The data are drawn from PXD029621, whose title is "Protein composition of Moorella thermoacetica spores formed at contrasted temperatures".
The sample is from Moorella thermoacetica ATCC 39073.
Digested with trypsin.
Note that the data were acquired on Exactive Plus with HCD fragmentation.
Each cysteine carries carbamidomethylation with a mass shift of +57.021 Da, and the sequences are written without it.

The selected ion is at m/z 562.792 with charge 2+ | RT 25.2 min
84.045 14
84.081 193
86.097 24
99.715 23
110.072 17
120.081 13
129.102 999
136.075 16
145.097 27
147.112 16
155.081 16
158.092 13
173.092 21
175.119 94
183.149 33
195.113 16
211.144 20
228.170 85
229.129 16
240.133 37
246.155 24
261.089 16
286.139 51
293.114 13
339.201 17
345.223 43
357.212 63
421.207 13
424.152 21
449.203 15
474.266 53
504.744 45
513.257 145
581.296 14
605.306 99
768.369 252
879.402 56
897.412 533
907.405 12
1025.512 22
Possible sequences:
  VKEYMEVAR: 0.99
Mods: none
Monoisotopic mass: 1123.5696 Da
Backbone bonds with an ion: 8 of 8
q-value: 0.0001
Measured neutral mass: 1123.569 Da
Residues whose order the peaks leave open: none
Matched peaks: 897.412 [y7], 768.369 [y6], 84.081 [imm. K-17], 513.257 [y8^2], 605.306 [y5], 175.119 [y1], 228.170 [b2], 357.212 [b3], 879.402 [y7-18], 474.266 [y4], 504.744 [y8-17^2], 345.223 [y3], 246.155 [y2], 1025.512 [y8], 424.152 [int EYM], 211.144 [b2-17], 339.201 [b3-18], 136.075 [imm. Y], 261.089 [int ME], 229.129 [y2-17], 84.045 [imm. E-18], 158.092 [y1-17], 421.207 [int KEY], 293.114 [int EY]